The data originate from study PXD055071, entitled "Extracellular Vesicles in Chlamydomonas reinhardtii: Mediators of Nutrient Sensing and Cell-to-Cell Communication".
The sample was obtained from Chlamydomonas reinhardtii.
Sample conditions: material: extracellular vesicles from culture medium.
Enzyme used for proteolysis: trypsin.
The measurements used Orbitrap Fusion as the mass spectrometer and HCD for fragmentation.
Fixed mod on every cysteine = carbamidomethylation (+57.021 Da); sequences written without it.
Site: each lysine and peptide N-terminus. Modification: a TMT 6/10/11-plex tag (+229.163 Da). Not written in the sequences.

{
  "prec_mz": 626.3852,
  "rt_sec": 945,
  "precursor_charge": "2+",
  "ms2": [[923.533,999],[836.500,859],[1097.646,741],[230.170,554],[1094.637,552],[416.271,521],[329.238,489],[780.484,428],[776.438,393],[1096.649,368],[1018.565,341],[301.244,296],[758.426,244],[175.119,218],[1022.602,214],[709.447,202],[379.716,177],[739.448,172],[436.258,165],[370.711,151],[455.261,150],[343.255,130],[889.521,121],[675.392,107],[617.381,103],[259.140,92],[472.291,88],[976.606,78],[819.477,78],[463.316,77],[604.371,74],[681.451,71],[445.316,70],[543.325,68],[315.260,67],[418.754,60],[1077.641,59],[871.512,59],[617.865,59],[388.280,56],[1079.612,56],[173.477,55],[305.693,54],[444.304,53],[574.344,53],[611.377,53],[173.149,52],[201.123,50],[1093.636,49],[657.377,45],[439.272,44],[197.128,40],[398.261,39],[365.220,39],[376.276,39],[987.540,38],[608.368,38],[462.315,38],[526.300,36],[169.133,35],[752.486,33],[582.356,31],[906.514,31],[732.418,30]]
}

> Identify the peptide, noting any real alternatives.
  VSPPVAPVTR	confident, 99%

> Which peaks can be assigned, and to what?
169.133: PV-CO internal, 175.119: y1, 197.128: PV internal, 201.123: VT internal, 230.170: whole tag, 259.140: y2-NH3, 301.244: a1, 329.238: b1, 365.220: PPVA internal, 388.280: a2, 398.261: b2-H2O, 416.271: b2, 418.754: y8++, 455.261: y4-NH3, 472.291: y4, 526.300: y5-NH3, 543.325: y5, 617.381: precursor-H2O++, 681.451: a5, 709.447: b5, 739.448: y7, 752.486: a6, 780.484: b6, 819.477: y8-NH3, 836.500: y8, 906.514: y9-NH3, 923.533: y9, 976.606: b8

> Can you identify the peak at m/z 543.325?
The peak at m/z 543.325 is y5: the last 5 residues (APVTR), charge 1+.

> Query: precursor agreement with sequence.
Since the calculated m/z is 626.3848, the error works out to +0.7 ppm.

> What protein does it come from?
Uncharacterized protein (CHLRE_12g554350v5, A0A2K3D5W8), residues 233 to 242.